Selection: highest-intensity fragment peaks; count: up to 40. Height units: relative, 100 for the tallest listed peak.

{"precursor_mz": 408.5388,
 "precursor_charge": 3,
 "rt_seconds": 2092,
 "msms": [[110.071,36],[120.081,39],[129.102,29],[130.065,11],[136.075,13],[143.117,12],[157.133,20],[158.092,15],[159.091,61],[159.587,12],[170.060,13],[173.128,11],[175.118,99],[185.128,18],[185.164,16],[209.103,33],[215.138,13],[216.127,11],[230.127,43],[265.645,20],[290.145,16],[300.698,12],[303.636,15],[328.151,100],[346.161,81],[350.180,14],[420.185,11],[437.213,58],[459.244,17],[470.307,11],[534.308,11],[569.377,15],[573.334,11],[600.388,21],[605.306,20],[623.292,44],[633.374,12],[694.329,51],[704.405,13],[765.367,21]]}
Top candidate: HLDGDRAFHR
Match probability: 65%
Fragment ions: 110.07 (immonium H); 120.08 (immonium F); 158.09 (y1-NH3); 175.12 (y1); 230.13 (y3^2); 265.65 (y4^2); 459.24 (y3); 694.33 (b6); 765.37 (b7)

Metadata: Sample source (organism): Mus musculus. Recorded for this sample: material: primary hepatocytes; genotype: overexpression of human CHCHD2 (adenovirus); extract: co-immunoprecipitation eluate. Proteolytic enzyme: trypsin. Mass spectrometer: Q Exactive HF.